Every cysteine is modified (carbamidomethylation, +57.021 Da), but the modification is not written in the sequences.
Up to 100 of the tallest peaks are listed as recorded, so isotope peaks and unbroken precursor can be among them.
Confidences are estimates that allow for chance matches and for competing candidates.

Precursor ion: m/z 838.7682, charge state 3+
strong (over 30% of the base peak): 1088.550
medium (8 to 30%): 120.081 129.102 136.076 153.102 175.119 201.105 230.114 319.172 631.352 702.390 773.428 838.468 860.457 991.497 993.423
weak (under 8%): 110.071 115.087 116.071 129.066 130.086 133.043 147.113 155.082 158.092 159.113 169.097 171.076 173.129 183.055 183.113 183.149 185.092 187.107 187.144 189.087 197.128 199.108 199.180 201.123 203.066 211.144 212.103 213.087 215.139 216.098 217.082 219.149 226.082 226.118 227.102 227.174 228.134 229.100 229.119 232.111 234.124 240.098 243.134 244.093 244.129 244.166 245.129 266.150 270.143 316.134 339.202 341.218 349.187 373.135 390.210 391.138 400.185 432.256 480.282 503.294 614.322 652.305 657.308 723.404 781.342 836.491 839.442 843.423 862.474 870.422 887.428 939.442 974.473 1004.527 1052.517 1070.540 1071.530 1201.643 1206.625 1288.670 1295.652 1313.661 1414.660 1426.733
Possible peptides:
- IDKPPATISTSDSLPMSAAQAIGSR, 99%
Error: +1.3 ppm
Cleavages seen: 15 of 24
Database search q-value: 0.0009
Interpreted peaks:
158.092 y1-NH3
169.097 PA internal
171.076 ST-H2O internal
175.119 y1
183.149 LP-CO internal
187.144 TI-CO internal
189.087 ST internal
197.128 TI-H2O internal
201.105 PM-CO internal
201.123 a2
203.066 SD internal
211.144 LP internal
212.103 SAA-H2O internal
215.139 TI internal
229.100 PM internal
229.119 b2
230.114 SAA internal
244.129 DK internal
266.150 PPA internal
270.143 PAT internal
316.134 PMS internal
319.172 y3
339.202 b3-H2O
432.256 y4
480.282 PPATI internal
503.294 y5
614.322 y6-NH3
631.352 y6
702.390 y7
723.404 b7
773.428 y8
836.491 b8
843.423 y9-NH3
860.457 y9
974.473 y10-NH3
991.497 y10
1070.540 y11-H2O
1071.530 y11-NH3
1088.550 y11
1201.643 y12
1288.670 y13
1295.652 b13-H2O
1313.661 b13
1426.733 b14

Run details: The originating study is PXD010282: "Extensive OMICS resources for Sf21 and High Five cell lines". The study's record names Spodoptera frugiperda and Trichoplusia ni. Sample details: strain: Sf21; material: cells; extract: tryptic peptides, high pH reversed-phase prefractionated; method: MaxQuant Andromeda peak list, HCD FTMS. Digestion protease: trypsin. Note that fragments of known charge are reported as if singly charged.